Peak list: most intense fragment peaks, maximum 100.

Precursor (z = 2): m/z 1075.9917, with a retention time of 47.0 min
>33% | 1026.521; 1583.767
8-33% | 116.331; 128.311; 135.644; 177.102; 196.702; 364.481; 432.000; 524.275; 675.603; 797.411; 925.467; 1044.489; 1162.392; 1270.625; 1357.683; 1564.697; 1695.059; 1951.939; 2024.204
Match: GFESM(+15.99)PESMITQSSVSYVR
Estimated confidence: 0.90
Mods: oxidation on M5
Formula: C91H143N23O33S2
Matched intensity: 64%
Bond coverage: 7 of 18
From protein: ABC-type transport system, multidrug-family ATP-binding/permease (CD630_22110, Q186A1)
Taxon: Clostridioides difficile
Order not shown by the fragments: G1-M5, P6-E7, M9-I10, S13-V15, S16-R19
Peak labels: 177.102 -> a2 | 524.275 -> y4 | 797.411 -> y7 | 925.467 -> y8 | 1026.521 -> y9 | 1270.625 -> y11 | 1357.683 -> y12 | 1583.767 -> y14

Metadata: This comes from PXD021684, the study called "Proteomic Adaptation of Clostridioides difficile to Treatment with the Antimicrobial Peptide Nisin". Species of origin: Clostridioides difficile 630. The sample: strain: 630Δerm; genotype: wild type; material: cells; medium: brain heart infusion; treatment: none (control, before nisin); time: 0 min; extract: membrane fraction; method: Q Exactive, top10 DDA. Digestion of the proteins employed trypsin. Fragmentation used: HCD.